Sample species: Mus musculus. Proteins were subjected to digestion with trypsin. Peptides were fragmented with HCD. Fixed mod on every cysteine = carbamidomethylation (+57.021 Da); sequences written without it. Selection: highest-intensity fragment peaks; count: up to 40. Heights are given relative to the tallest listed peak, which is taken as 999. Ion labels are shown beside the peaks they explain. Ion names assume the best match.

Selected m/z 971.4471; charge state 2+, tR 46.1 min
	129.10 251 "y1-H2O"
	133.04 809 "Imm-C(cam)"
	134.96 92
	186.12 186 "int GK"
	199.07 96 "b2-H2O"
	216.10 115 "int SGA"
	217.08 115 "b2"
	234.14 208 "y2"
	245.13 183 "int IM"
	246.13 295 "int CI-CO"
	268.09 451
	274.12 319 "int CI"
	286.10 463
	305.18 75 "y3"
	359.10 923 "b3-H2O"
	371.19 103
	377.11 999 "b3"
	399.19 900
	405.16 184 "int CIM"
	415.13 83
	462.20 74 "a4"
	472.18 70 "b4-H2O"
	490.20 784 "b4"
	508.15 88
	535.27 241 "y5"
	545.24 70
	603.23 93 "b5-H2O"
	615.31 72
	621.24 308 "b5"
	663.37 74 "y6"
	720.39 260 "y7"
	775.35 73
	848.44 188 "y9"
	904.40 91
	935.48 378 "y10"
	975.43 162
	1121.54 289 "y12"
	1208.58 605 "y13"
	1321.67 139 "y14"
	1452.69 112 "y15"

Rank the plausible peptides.
DTCIMISGESGAGKTEASK (prob. 0.99)

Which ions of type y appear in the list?
y2, y3, y5, y6, y7, y9, y10, y12, y13, y14 and y15.

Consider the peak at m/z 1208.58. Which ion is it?
m/z 1208.58 is y13: the last 13 residues (SGESGAGKTEASK), charge 1+.